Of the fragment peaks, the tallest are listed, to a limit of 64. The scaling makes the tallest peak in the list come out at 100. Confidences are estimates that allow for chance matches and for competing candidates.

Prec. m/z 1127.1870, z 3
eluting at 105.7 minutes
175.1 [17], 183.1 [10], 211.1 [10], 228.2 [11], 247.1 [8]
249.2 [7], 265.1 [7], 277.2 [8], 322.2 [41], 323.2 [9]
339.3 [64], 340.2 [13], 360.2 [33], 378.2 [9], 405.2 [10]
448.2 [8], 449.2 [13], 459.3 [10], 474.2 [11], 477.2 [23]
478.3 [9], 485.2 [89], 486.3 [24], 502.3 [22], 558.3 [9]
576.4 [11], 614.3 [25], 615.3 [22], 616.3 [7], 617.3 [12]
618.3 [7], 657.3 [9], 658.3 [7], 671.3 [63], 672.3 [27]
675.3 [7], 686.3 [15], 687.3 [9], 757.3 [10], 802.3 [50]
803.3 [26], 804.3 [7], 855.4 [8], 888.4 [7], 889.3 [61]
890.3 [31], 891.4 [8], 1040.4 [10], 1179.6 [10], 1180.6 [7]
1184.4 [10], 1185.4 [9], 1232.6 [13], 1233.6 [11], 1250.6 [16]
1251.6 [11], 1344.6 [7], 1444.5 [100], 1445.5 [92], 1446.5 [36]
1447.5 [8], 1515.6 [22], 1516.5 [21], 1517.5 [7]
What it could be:
- YTIVVSATASDAAPLQYLAPYSGC[Trioxidation]SMGEYFR | strong, 90%
Mods: trioxidation on C24; Molecular formula: C150H223N35O50S2; Precursor mass error: -1.0 ppm; Backbone bonds with an ion: 17 of 30; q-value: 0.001; Protein: ATP synthase F(1) complex subunit alpha, mitochondrial (ATP5F1A, P25705); Organism: Homo sapiens; Order not fixed by the main ion series: Y1-T2, S6-A12, P14-L18, P20-Y21, S22-G23
Peak annotations: 175.1 (y1); 247.1 (b2-H2O); 265.1 (b2); 322.2 (y2); 360.2 (b3-H2O); 378.2 (b3); 459.3 (b4-H2O); 477.2 (b4); 478.3 (b4 isotope); 485.2 (y3); 486.3 (y3 isotope); 558.3 (b5-H2O); 576.4 (b5); 614.3 (y4); 671.3 (y5); 672.3 (y5 isotope); 802.3 (y6); 803.3 (y6 isotope); 888.4 (b9-H2O); 889.3 (y7); 890.3 (y7 isotope); 1040.4 (y8); 1179.6 (b12); 1180.6 (b12 isotope); 1184.4 (y10); 1185.4 (y10 isotope); 1232.6 (b13-H2O); 1233.6 (b13-H2O isotope); 1250.6 (b13); 1251.6 (b13 isotope); 1444.5 (y12); 1445.5 (y12 isotope); 1515.6 (y13); 1516.5 (y13 isotope)

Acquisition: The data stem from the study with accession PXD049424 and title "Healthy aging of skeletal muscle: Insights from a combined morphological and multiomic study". The sample analysed here came from Homo sapiens. Sample conditions: material: skeletal muscle biopsy; clinical group: healthy (no neuromuscular disorder); extract: whole tissue protein lysate, tryptic digest. Cleavage enzyme: trypsin. These are HCD spectra acquired on Orbitrap Fusion Lumos. MS2 resolution: low (0.5 m/z tolerance).